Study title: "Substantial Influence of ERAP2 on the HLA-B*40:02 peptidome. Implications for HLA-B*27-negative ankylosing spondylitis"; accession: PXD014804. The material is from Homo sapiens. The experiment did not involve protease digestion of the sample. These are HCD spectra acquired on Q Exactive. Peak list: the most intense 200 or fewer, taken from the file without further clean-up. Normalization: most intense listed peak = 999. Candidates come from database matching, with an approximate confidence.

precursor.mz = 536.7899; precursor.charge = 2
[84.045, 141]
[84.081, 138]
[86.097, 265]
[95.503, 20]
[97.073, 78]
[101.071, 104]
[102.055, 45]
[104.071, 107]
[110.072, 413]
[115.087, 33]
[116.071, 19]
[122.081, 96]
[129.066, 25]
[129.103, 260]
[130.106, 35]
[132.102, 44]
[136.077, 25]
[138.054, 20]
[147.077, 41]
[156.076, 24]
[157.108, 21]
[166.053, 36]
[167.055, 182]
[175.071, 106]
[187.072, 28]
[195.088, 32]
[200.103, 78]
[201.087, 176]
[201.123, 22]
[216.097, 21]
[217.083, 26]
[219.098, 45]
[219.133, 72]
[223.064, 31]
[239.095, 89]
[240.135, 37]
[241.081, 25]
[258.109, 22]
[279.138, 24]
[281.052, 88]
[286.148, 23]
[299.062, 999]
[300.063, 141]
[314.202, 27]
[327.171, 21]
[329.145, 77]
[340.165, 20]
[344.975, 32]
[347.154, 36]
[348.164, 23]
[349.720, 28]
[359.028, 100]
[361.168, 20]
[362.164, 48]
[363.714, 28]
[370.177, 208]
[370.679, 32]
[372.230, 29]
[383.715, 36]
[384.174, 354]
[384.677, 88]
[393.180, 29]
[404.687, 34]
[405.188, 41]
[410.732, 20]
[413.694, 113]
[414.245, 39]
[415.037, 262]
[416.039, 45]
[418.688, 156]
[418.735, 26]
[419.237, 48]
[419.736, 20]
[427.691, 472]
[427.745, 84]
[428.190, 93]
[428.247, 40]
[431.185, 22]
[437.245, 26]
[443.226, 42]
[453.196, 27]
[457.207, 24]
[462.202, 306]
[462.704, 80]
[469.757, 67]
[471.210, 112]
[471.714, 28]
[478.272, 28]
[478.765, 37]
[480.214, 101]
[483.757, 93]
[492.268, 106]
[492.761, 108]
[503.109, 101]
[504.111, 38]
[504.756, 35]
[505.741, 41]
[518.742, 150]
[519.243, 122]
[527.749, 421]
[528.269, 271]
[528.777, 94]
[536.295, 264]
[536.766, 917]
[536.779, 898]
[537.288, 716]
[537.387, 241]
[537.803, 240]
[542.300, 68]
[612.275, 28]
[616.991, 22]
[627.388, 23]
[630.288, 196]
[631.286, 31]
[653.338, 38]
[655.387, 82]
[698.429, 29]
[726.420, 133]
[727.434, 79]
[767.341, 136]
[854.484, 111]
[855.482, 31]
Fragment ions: 84.045 = imm E-H2O, 84.081 = imm K-NH3, 86.097 = imm L/I, 101.071 = imm Q, 102.055 = imm E, 201.087 = y2-H2O, 219.098 = y2, 286.148 = b2, 329.145 = y3-H2O, 347.154 = y3, 363.714 = b6++, 414.245 = b3, 418.735 = b7-H2O++, 419.237 = b7-NH3++, 419.736 = b7-NH3++ 13C, 427.745 = b7++, 428.247 = b7++ 13C, 483.757 = b8-NH3++, 492.268 = b8++, 528.269 = precursor-NH3++, 542.300 = b4, 627.388 = a5, 655.387 = b5, 698.429 = a6, 726.420 = b6, 854.484 = b7, 855.482 = b7 13C
Leading candidate: REKQLAQEA [0.99]
Elemental formula: C44H77N15O16; Precursor error: -1.9 ppm; Explained intensity: 17%; Bond coverage: 7 of 8; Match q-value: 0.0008; Protein: Formin-like protein 3 (FMNL3, Q8IVF7); Residues: 943-951; Taxon: Homo sapiens